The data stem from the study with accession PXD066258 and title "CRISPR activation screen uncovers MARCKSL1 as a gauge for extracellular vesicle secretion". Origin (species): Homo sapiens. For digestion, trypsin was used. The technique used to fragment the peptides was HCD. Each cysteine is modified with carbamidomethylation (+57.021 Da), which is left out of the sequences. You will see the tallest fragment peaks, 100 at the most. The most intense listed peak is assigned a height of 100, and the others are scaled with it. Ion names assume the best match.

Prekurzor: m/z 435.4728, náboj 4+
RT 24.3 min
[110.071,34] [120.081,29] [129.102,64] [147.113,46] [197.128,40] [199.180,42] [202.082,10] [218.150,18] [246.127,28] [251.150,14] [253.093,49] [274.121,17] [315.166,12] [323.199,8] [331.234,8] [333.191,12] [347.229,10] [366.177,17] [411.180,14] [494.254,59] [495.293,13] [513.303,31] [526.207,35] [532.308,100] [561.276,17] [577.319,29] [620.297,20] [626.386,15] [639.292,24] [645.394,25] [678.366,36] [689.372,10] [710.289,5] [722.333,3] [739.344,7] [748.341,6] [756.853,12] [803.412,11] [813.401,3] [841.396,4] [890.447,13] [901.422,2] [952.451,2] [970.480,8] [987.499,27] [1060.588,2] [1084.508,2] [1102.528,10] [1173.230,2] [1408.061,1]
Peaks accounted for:
  147.113 y1
  333.191 y2
  561.276 y4
  689.372 y5
  803.412 y6
  890.447 y7
  987.499 y8
  494.254 y8^2
  1102.528 y9
  620.297 y10^2
  756.853 y12^2
  813.401 y13^2
  129.102 y1-18
  970.480 y8-17
  1084.508 y9-18
  748.341 y12-17^2
  199.180 a2
  366.177 internal LHD
  411.180 internal CLH
  526.207 internal CLHD
  110.071 imm H
Likeliest peptide: LLCLHDPSNKNNWK
Match probability: 0.99
Calculated mass: 1737.8621 Da; Explained intensity: 46%; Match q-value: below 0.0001; Protein match: Lysine-specific demethylase 3B (KDM3B, Q7LBC6); Species: Homo sapiens; Neutral mass: 1737.862 Da; Order not shown by the fragments: C3-L4